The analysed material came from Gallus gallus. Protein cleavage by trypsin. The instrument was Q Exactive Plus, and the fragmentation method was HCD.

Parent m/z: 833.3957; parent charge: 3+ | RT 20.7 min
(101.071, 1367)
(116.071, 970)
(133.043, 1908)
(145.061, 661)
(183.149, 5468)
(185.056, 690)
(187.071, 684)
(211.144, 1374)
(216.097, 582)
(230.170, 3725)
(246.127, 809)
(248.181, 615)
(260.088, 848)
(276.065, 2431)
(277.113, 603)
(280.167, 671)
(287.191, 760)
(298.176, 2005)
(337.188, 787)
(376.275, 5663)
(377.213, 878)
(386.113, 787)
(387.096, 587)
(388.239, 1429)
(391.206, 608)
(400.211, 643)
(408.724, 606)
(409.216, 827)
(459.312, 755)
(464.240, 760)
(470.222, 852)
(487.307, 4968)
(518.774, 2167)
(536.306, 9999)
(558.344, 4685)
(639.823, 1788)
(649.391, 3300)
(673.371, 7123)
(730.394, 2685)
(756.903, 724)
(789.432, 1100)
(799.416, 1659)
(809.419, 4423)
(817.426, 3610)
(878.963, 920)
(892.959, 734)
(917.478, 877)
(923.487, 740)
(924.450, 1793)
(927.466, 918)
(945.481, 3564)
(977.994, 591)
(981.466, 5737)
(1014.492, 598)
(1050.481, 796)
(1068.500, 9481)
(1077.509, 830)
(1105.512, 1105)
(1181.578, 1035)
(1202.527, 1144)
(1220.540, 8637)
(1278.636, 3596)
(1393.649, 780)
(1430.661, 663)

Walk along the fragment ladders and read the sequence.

Since the precursor at m/z 833.3957 has charge 3+, its neutral mass is 2497.165 Da.

y series read C-terminus first; origin at water plus a proton (19.018):
y1 376.275: +357.257 = K(+229.16)
y2 536.306: +160.031 = C(+57.02)
y3 649.391: +113.085 = L/I
y4 809.419: +160.028 = C(+57.02)
y5 924.450: +115.031 = D
y6 981.466: +57.016 = G
y7 1068.500: +87.034 = S
y8 1181.578: +113.078 = L/I
y9 1278.636: +97.058 = P
Intact peptide (MH+) less the final y ion: 1219.54 = a stretch of undetermined residues

Series: b; read from: N-terminus; start: a proton (1.007):
b1 287.191: +286.184 = G with the terminal +229.16
b2 388.239: +101.048 = T
b3 487.307: +99.068 = V
b4 558.344: +71.037 = A
b5 673.371: +115.027 = D
b6 730.394: +57.023 = G
b7 817.426: +87.032 = S
b8 945.481: +128.055 = Q
b9 1105.512: +160.031 = C(+57.02)
b10 1220.540: +115.028 = D

The sequence assigned to this spectrum is [+229.1629]-GTVADGSQC[+57.0215]DPISGDC[+57.0215]LC[+57.0215]K[+229.1629], and its computed mass is 2497.165 Da. The steps do not tell L from I, so the letters chosen there are not shown by the ladders.

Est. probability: 99%
Explained peaks: 101.071 Q immonium, 133.043 C(cam) immonium, 145.061 int. GS, 183.149 int. PI-CO, 187.071 int. AD, 211.144 int. PI, 216.097 int. SQ, 230.170 cleaved tag, 260.088 int. DGS, 276.065 int. C[+57.0215]D, 280.167 int. PIS-H2O, 287.191 b1, 298.176 int. PIS, 376.275 y1, 388.239 b2, 459.312 a3, 470.222 int. PISGD, 487.307 b3, 536.306 y2, 558.344 b4, 639.823 y9++, 649.391 y3, 673.371 b5, 730.394 b6, 789.432 a7, 799.416 b7-H2O, 809.419 y4, 817.426 b7, 924.450 y5, 927.466 b8-H2O, 945.481 b8, 981.466 y6, 1050.481 y7-H2O, 1068.500 y7, 1105.512 b9, 1181.578 y8, 1202.527 b10-H2O, 1220.540 b10, 1278.636 y9